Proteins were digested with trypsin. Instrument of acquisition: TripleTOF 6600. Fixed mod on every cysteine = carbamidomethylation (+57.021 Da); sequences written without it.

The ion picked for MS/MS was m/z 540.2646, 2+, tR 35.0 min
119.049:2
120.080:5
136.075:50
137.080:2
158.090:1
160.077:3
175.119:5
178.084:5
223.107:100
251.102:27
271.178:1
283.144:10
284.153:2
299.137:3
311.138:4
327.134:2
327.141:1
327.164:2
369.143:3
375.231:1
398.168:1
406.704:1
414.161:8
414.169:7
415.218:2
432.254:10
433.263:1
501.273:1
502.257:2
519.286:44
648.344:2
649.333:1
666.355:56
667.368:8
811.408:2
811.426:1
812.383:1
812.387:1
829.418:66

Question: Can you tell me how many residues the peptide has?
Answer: 9 residues.

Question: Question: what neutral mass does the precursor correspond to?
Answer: 1078.515 Da, from (m/z − 1.00728) × 2.

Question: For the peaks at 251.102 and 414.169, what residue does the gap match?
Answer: The distance between the peaks is 163.067, which fits the residue mass of tyrosine (Y), 163.063.

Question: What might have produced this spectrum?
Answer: SYYFSGSLR
Confidence in the match: 0.99

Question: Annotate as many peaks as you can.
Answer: F immonium at 120.080 | Y immonium at 136.075 | Y immonium 13C at 137.080 | y1-17 at 158.090 | y1 at 175.119 | a2 at 223.107 | b2 at 251.102 | y2-17 at 271.178 | YF-28 internal at 283.144 | YY-28 internal at 299.137 | YF internal at 311.138 | YY internal at 327.134 | y3 at 375.231 | YFS internal at 398.168 | y7-17^2+ at 406.704 | b3 at 414.169 | y7^2+ at 415.218 | y4 at 432.254 | y4 13C at 433.263 | y5-18 at 501.273 | y5-17 at 502.257 | y5 at 519.286 | y6-18 at 648.344 | y6-17 at 649.333 | y6 at 666.355 | y6 13C at 667.368 | y7-18 at 811.408 | y7-17 at 812.387 | y7 at 829.418

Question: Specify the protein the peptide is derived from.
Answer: Aspartyl protease AED3 (AED3_3, A0A438F7U8), residues 280 to 288; number of other genes with the same peptide: 2.

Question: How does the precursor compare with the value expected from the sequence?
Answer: +5.8 ppm, based on a calculated m/z of 540.2615.